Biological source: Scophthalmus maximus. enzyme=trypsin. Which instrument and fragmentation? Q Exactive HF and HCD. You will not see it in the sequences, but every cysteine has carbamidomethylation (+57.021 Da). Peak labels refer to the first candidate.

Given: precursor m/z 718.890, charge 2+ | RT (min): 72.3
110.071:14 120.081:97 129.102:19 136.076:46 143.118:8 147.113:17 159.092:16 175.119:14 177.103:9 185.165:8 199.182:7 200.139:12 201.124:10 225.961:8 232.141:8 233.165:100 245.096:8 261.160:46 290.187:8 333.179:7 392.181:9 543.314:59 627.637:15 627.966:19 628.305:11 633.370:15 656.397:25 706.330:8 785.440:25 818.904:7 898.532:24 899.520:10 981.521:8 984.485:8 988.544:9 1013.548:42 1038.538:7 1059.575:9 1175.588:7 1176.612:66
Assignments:
y1: 147.113
y3: 333.179
y5: 543.314
y6: 656.397
y7: 785.440
y8: 898.532
y9: 1013.548
y10: 1176.612
b2: 261.160
y1-H2O: 129.102
a2: 233.165
LYD internal: 392.181
imm F: 120.081
imm Y: 136.076
ID: FLYDLELPIADK
Confidence: high
Bond coverage: 8 of 11 | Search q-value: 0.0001 | Order not fixed by the main ion series: F1-L2, P8-I9, A10-D11